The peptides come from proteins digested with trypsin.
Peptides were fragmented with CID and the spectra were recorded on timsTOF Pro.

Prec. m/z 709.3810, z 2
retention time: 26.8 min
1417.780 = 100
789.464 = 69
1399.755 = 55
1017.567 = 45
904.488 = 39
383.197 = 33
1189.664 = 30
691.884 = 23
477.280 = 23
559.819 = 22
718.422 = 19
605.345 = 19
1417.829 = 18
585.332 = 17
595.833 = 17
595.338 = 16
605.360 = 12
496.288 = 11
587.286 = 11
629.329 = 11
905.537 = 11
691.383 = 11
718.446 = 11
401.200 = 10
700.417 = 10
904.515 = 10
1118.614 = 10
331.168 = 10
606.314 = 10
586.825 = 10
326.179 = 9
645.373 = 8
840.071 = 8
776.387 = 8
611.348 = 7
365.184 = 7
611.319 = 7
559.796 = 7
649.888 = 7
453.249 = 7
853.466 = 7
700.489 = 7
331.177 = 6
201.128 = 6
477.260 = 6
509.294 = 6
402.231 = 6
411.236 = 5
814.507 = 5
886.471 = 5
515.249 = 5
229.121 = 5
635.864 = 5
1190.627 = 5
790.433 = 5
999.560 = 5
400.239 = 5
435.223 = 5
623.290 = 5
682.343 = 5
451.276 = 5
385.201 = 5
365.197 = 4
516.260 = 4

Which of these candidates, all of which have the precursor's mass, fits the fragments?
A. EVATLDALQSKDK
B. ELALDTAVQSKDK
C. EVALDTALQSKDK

A. Counting the matched b and y ions gives 9 for A, 1 for B and 6 for C.

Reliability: near certain, 99%
Peak identities:
* 201.128 = a2+
* 229.121 = b2+
* 383.197 = b4-H2O+
* 401.200 = b4+
* 477.260 = y4+
* 496.288 = b5-H2O+
* 509.294 = y9++
* 559.796 = y10++
* 586.825 = y11-NH3++
* 595.338 = y11++
* 611.319 = b6-H2O+
* 629.329 = b6+
* 635.864 = y12-H2O++
* 682.343 = b7-H2O+
* 700.417 = y6-H2O+
* 718.422 = y6+
* 789.464 = y7+
* 886.471 = y8-H2O+
* 904.488 = y8+
* 999.560 = y9-H2O+
* 1017.567 = y9+
* 1118.614 = y10+
* 1189.664 = y11+